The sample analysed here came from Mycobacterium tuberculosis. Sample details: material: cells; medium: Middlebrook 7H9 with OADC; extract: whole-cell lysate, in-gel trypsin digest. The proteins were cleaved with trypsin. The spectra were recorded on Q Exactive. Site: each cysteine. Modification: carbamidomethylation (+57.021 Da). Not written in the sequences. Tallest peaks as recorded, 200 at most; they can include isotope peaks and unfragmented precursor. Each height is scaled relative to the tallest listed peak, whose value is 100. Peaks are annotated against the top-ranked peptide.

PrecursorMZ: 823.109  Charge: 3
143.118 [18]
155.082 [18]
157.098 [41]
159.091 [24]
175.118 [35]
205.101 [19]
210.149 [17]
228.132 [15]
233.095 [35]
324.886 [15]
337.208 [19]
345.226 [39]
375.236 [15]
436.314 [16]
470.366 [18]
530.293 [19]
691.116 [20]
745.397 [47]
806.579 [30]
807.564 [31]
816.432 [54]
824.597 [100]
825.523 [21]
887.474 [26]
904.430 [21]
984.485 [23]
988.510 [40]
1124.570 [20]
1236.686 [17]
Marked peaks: 175.118 y1, 345.226 y3, 745.397 y6, 816.432 y7, 887.474 y8, 988.510 y9, 530.293 y10^2, 233.095 b2, 1236.686 b12, 205.101 a2, 157.098 int. VG, 228.132 int. LN, 159.091 imm(W)
Matches:
- TMLNLVGHLSGIATATAAWVDAVR	90%
Monoisotopic mass: 2466.3053 Da; Matched intensity: 51%; Protein: Nicotinate-nucleotide pyrophosphorylase [carboxylating] (nadC, P9WJJ7); Residues: 106-129; Protein's organism: Mycobacterium tuberculosis; Order taken from the database: T1-M2, L3-I12, A13-T14, W19-D21, A22-V23